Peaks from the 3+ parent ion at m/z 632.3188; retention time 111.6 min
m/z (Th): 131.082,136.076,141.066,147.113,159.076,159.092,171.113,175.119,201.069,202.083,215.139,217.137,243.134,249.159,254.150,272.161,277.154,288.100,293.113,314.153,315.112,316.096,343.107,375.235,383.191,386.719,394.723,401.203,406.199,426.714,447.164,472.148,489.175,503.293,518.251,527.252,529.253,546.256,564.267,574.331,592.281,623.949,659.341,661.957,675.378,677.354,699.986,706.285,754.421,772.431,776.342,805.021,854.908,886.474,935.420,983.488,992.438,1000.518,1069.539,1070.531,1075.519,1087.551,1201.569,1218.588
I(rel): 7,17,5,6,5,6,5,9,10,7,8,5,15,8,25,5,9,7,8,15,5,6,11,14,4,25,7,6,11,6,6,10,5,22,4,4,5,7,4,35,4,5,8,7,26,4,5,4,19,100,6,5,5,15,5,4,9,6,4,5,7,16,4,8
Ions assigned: y7 at 772.431, y5 at 574.331, y6 at 675.378, b3-H2O at 254.150, y7^2 at 386.719, y4 at 503.293, y7-H2O at 754.421, Imm-Y at 136.076, y10 at 1087.551, y8 at 886.474, int(LE) at 243.134, y3 at 375.235, int(LEY) at 406.199, int(YL) at 277.154, b9-NH3 at 992.438, y1 at 175.119, b6-H2O at 659.341, int(EY) at 293.113, int(YL-CO) at 249.159, int(TL) at 215.139, y11 at 1218.588, b5-H2O at 546.256, int(SN) at 202.083, a2 at 131.082, b4 at 401.203, y9 at 1000.518, int(MSNN) at 447.164, y10-NH3 at 1070.531, b3 at 272.161, b2 at 159.076, b2-H2O at 141.066, b4-H2O at 383.191, b5 at 564.267, y10-H2O at 1069.539, y11-NH3 at 1201.569, b6 at 677.354, y9-NH3 at 983.488
Putative peptide: GTLEYLMSNNPTAQSLR
P(correct): 99%
Other possibilities: none close
Modified residues: none
Theoretical neutral mass: 1893.9255 Da
Matched intensity: 74%
Bond coverage: 14 of 16
Protein match: Cytosolic carboxypeptidase 1 (AGTPBP1, Q9UPW5)
Neutral mass: 1893.935 Da

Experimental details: Origin (species): Homo sapiens. Recorded for this sample: strain: HEK293T; material: cells. For digestion, trypsin was used. Fragmentation was done with HCD.